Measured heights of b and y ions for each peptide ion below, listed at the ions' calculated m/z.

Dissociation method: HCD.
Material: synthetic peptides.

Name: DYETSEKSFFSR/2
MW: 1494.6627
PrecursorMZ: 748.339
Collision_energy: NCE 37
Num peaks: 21
175.119 36 y1
262.151 20 y2
279.098 94 b2
386.211 9 y6++
408.140 31 b3
409.219 24 y3
450.732 2 y7++
494.248 14 y8++
509.188 6 b4
544.772 20 y9++
556.288 32 y4
596.220 1 b5
609.293 9 y10++
643.320 100 y5
690.825 6 y11++
771.415 69 y6
900.457 34 y7
940.389 1 b8
987.489 64 y8
1088.537 58 y9
1217.580 26 y10

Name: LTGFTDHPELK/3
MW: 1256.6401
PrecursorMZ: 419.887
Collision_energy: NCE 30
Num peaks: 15
147.113 75 y1
215.139 31 b2
260.197 70 y2
369.693 9 y6++
419.229 16 b4
420.217 100 y7++
486.292 77 y4
493.751 31 y8++
522.261 60 y9++
572.785 41 y10++
623.351 57 y5
738.378 17 y6
839.426 65 y7
869.415 9 b8
986.494 15 y8

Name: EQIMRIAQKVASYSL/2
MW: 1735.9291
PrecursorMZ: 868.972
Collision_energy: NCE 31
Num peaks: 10
132.102 31 y1
219.134 65 y2
258.108 100 b2
371.193 29 b3
382.197 14 y3
599.342 87 b10++
634.861 46 b11++
658.334 66 b5
771.418 21 b6
842.455 72 b7

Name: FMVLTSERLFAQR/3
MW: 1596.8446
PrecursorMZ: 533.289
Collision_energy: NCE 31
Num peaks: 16
175.119 3 y1
279.116 18 b2
303.178 1 y2
374.215 1 y3
378.185 3 b3
395.738 2 y6++
460.259 1 y7++
491.269 1 b4
503.775 4 y8++
521.283 1 y4
554.299 21 y9++
610.841 45 y10++
634.367 1 y5
660.375 100 y11++
725.895 18 y12++
919.511 1 y7

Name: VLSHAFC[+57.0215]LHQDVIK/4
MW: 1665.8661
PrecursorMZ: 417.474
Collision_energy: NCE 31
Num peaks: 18
147.113 62 y1
260.197 18 y2
338.180 19 y8+++
359.265 14 y3
370.208 18 y6++
456.568 100 y11+++
474.292 11 y4
485.578 81 y12+++
506.766 18 y8++
523.273 48 y13+++
580.300 31 y9++
602.351 27 y5
615.819 60 y10++
654.811 43 b11++
684.348 21 y11++
727.864 17 y12++
739.410 24 y6
1012.524 13 y8

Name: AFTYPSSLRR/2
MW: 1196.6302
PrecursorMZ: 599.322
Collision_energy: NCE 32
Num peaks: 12
175.119 100 y1
219.113 66 b2
320.160 61 b3
358.214 57 y6++
439.746 38 y7++
490.270 64 y8++
563.804 31 y9++
618.368 7 y5
715.421 86 y6
878.484 21 y7
979.532 13 y8
1023.526 19 b9

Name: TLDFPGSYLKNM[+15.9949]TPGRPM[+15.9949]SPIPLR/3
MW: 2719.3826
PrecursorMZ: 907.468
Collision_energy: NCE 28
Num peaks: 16
175.119 12 y1
215.139 28 b2
330.166 82 b3
477.234 16 b4
574.287 6 b5
618.848 9 y11++
799.911 11 y14++
863.958 14 y15++
920.500 15 y16++
1002.032 8 y17++
1045.548 7 y18++
1074.059 17 y19++
1122.583 100 b10
1122.585 100 y20++
1196.119 10 y21++
1253.633 24 y22++

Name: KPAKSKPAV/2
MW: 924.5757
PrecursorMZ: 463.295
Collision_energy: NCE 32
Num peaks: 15
118.086 8 y1
189.123 6 y2
226.155 20 b2
286.176 42 y3
297.192 22 b3
369.237 7 b7++
399.248 100 y8++
404.756 8 b8++
414.271 14 y4
501.303 14 y5
512.319 53 b5
629.398 24 y6
640.414 14 b6
700.435 38 y7
797.488 92 y8

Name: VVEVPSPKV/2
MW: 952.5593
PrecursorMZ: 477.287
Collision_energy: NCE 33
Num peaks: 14
118.086 1 y1
199.144 58 b2
246.181 8 y2
264.163 6 y5++
313.697 1 y6++
328.187 37 b3
343.234 84 y3
427.255 2 b4
430.266 14 y4
527.319 100 y5
626.387 25 y6
755.430 58 y7
836.488 1 b8
854.498 17 y8

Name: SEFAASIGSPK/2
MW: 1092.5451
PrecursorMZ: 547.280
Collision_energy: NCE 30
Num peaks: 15
147.113 19 y1
217.082 100 b2
244.166 28 y2
251.155 2 y5++
331.198 16 y3
364.150 33 b3
388.219 20 y4
435.187 8 b4
439.243 11 y9++
501.303 10 y5
506.225 3 b5
588.335 43 y6
659.372 73 y7
730.409 67 y8
877.478 74 y9

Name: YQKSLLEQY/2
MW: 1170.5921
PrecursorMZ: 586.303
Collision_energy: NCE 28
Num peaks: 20
182.081 54 y1
292.129 100 b2
310.140 35 y2
367.216 2 b6++
420.224 6 b3
431.737 21 b7++
439.182 7 y3
440.742 8 y7++
495.766 21 b8++
504.772 2 y8++
507.256 7 b4
552.266 5 y4
620.340 15 b5
665.350 2 y5
733.424 41 b6
752.383 3 y6
862.467 55 b7
880.477 71 y7
990.525 25 b8
1008.536 10 y8

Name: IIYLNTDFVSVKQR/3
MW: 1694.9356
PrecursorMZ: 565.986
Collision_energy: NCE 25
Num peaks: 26
175.119 1 y1
227.175 16 b2
303.178 1 y2
309.190 1 y5++
358.724 1 y6++
390.239 4 b3
431.272 2 y3
432.259 1 y7++
489.772 1 y8++
503.323 1 b4
530.341 1 y4
540.296 3 y9++
597.317 20 y10++
617.366 5 b5
617.373 5 y5
653.859 18 y11++
716.441 2 y6
735.391 100 y12++
791.933 10 y13++
833.440 1 b7
863.510 3 y7
978.537 2 y8
1079.577 2 b9
1079.584 2 y9
1193.627 3 y10
1306.711 1 y11

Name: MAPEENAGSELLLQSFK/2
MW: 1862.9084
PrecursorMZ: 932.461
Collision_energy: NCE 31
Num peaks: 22
147.113 14 y1
203.085 11 b2
294.181 15 y2
300.138 2 b3
381.213 40 y3
509.272 35 y4
558.223 4 b5
622.356 42 y5
718.375 2 y13++
735.440 29 y6
743.303 4 b7
831.423 100 y15++
848.524 26 y7
866.941 9 y16++
977.567 18 y8
1064.599 27 y9
1121.620 89 y10
1192.657 39 y11
1306.700 33 y12
1435.743 29 y13
1564.785 4 y14
1661.838 4 y15

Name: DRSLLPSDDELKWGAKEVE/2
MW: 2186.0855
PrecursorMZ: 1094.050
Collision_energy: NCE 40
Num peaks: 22
148.060 14 y1
247.129 8 y2
272.135 24 b2
359.167 24 b3
472.251 36 b4
504.266 24 y4
564.762 3 b10++
575.304 6 y5
585.336 100 b5
632.325 12 y6
769.420 26 b7
778.391 7 b13++
806.902 7 b14++
818.404 10 y7
884.447 90 b8
906.468 4 b16++
946.499 4 y8
970.989 7 b17++
999.474 99 b9
1128.517 70 b10
1241.601 31 b11
1369.696 16 b12